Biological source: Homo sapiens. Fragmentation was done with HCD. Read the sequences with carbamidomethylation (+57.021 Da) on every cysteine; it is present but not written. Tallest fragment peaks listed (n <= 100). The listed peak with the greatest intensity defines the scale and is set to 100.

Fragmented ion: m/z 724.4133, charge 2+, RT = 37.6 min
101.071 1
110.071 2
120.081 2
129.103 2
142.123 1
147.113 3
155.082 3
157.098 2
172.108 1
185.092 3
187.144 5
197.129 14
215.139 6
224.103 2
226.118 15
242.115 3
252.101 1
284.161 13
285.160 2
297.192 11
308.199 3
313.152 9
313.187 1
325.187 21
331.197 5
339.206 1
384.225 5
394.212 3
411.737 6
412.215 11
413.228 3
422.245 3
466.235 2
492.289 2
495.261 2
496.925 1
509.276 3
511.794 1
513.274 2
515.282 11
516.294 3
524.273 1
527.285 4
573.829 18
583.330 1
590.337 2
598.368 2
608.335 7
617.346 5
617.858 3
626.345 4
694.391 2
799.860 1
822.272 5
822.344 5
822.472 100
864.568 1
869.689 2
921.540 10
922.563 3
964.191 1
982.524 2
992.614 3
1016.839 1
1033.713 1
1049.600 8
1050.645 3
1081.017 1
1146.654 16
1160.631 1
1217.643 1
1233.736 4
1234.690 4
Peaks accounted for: y1+ +K 147.113, y3+ +PS 331.197, y5+ +PS 515.282, y8+ +PPL 822.472, y8++ 411.737, y9+ +V 921.540, y11+ +GA 1049.600, y12+ +P 1146.654, y12++ 573.829, y13++ +S 617.346, b2+ +LT 215.139, b6+ 527.285, b7+ +V 626.345, y1-H2O+ 129.103, y3-H2O+ 313.187, y11-H2O++ 516.294, b2-H2O+ 197.129, b3-H2O+ 284.161, b6-H2O+ 509.276, b7-H2O+ 608.335, a2+ 187.144, int. PG 155.082, int. SP-CO 157.098, int. SP 185.092, int. SPG-H2O 224.103, int. PGA 226.118, int. SPG 242.115, int. PPL 308.199, int. SPGA 313.152, int. PGAV 325.187
Rank 1: LTSPGAVPPLPSPSK
Probability correct: 0.99
Close rivals: none
Modifications: none
Chemical formula: C66H110N16O20
Theoretical neutral mass: 1446.8082 Da
Explained intensity: 74%
Source protein: Dynactin subunit 1 (DCTN1, Q14203)
Residues: 201-215
Species: Homo sapiens
Residues whose order the peaks leave open: L1-T2, G5-A6, P8-L10, P11-S12, P13-S14